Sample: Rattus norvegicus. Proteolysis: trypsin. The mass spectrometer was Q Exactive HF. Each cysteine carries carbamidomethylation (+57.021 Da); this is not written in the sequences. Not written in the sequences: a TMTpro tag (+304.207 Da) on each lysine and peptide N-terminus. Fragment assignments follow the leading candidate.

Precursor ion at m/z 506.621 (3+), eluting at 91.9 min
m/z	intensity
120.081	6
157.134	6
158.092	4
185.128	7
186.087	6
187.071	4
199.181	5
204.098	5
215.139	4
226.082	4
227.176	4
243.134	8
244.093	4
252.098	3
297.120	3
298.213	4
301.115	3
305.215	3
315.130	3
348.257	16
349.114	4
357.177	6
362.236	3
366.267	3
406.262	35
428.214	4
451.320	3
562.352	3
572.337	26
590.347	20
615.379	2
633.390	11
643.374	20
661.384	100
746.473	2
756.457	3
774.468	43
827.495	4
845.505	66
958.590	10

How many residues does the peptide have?
A total of 12 residues.

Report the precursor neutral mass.
From (m/z − 1.00728) × 3 we get 1516.841 Da.

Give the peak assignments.
internal-AL-CO at 157.134, internal-AL at 185.128, y2-H2O at 186.087, y2-NH3 at 187.071, internal-IL-CO at 199.181, y2 at 204.098, internal-LE-CO at 215.139, internal-EN-H2O at 226.082, internal-IL at 227.176, internal-LE at 243.134, internal-EN at 244.093, internal-ENA-H2O at 297.120, internal-LAI at 298.213, y3-NH3 at 301.115, cleaved tag at 305.215, internal-ENA at 315.130, internal-LEN at 357.177, b1 at 406.262, internal-LENA at 428.214, a3 at 562.352, b3-H2O at 572.337, b3 at 590.347, a4 at 633.390, b4-H2O at 643.374, b4 at 661.384, a5 at 746.473, b5-H2O at 756.457, b5 at 774.468, b6-H2O at 827.495, b6 at 845.505, b7 at 958.590

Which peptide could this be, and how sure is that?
{"TPSALAILENAN": "very strong"}

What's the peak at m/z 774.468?
The identity of the m/z 774.468 peak is b5: the first 5 residues (TPSAL), charge 1+.

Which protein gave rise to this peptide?
Fructose-bisphosphate aldolase C (Aldoc, P09117), residues 158 to 169 (shared; other genes: 1).

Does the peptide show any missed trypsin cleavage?
No missed sites.